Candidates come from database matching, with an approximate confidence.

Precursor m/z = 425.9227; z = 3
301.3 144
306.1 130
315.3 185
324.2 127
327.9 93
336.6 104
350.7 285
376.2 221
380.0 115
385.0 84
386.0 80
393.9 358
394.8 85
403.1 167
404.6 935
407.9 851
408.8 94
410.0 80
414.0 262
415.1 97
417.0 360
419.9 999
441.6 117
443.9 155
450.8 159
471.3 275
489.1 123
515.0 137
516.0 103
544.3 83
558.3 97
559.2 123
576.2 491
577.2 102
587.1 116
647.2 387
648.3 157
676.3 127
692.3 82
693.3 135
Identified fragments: b(4) 2+ or y(6)-H2O 2+ 315.3, y(6) 2+ 324.2, b(5) 2+ or y(7)-H2O 2+ 350.7, y(3) 376.2, y(8) 2+ 403.1, parent-H2O 3+ 419.9, b(7) 2+ 450.8, b(2) 471.3, y(4) 489.1, b(3) 558.3, y(5) 576.2, y(5) M+1 577.2, y(6) 647.2, y(6) M+1 648.3
Top hit: LK[+229.1629]SAASLNSR [98%]
Formula: C51[13C]4H99N16[15N]O17; Monoisotopic mass: 1274.7509 Da; Source protein: Serine protease 1 (PRSS1, P00760); Location: 113-122; Organism: Bos taurus; Observed mass: 1274.746 Da; Residues the ladder does not order: L1-K2, N8-R10

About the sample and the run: Sample from Rattus norvegicus. Recorded for this sample: strain: Han Wistar (RjHan:WI); time: 12 weeks on diet; diet: CDAA and CSAA animals mixed in one TMT plex. Digestion enzyme: trypsin. For these measurements the instrument was Orbitrap Fusion Lumos and fragmentation was done by CID. Expect fragment mass errors of up to 0.5 m/z.